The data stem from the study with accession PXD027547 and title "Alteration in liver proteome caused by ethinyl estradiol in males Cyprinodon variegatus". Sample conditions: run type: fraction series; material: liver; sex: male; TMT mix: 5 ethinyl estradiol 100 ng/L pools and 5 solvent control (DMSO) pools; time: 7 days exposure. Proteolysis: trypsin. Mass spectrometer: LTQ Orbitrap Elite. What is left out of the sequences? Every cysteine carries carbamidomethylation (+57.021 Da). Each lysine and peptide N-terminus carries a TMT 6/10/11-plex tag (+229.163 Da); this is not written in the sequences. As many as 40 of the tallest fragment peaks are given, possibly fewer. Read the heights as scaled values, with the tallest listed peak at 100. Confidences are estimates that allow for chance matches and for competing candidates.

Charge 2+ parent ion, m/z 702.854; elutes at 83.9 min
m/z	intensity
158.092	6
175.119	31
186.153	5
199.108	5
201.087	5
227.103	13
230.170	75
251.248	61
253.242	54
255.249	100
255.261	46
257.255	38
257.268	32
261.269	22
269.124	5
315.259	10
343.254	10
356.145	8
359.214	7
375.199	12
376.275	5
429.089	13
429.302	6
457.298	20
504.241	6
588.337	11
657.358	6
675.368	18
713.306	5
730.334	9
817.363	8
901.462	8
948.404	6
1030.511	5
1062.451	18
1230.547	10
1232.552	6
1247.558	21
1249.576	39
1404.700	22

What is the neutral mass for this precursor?
Multiplying (m/z − 1.00728) by 2 gives a neutral mass of 1403.693 Da.

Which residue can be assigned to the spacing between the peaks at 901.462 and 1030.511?
Delta = 129.049; match: glutamate (E) (residue mass 129.043).

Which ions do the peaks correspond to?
[(175.12, "y1 +R"), (375.20, "y3 +AE"), (504.24, "y4 +E"), (730.33, "y6 +PE"), (817.36, "y7 +S"), (948.40, "y8 +M"), (1062.45, "y9 +N"), (343.25, "b1 +L"), (457.30, "b2 +N"), (588.34, "b3 +M"), (675.37, "b4 +S"), (901.46, "b6 +PE"), (1030.51, "b7 +E"), (158.09, "y1-NH3"), (713.31, "y6-NH3"), (657.36, "b4-H2O"), (315.26, "a1"), (429.30, "a2"), (1404.70, "p"), (356.15, "int PEE"), (230.17, "tag ion")]

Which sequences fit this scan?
{"LNMSPEEAER": "99%"}

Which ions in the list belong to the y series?
y1, y3, y4, y6, y7, y8 and y9.